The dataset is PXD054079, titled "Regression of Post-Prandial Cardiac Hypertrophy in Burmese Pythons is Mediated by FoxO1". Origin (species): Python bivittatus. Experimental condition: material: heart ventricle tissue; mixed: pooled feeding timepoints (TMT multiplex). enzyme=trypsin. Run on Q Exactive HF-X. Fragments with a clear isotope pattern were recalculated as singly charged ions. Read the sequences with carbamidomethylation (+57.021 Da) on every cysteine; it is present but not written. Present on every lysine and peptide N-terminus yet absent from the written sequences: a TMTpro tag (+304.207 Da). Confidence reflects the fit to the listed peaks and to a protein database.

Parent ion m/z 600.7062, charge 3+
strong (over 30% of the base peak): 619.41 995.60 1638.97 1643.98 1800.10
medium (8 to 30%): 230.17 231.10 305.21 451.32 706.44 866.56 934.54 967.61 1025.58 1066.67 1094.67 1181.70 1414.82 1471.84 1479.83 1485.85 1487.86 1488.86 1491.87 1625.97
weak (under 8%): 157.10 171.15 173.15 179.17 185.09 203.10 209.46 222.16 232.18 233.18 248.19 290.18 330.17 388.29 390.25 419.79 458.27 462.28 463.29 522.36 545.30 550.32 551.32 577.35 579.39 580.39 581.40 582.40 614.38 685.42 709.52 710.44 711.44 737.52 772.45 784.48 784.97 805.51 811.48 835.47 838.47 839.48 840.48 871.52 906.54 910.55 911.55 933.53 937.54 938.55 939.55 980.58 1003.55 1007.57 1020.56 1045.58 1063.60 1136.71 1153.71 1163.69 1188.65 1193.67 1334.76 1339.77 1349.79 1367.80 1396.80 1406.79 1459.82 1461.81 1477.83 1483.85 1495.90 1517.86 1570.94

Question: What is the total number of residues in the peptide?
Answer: A total of 8 residues.

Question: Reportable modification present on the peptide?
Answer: The answer is no.

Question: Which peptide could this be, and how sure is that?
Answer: KEEVSPAK
Certainty: 0.99
Also possible: none found

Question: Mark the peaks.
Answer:
305.21 intact tag
451.32 y1
522.36 y2
619.41 y3
706.44 y4
709.52 a1
737.52 b1
805.51 y5
866.56 b2
967.61 a3
995.60 b3
1045.58 y7-H2O
1063.60 y7
1066.67 a4
1094.67 b4
1153.71 a5
1163.69 b5-H2O
1181.70 b5
1349.79 b7
1800.10 precursor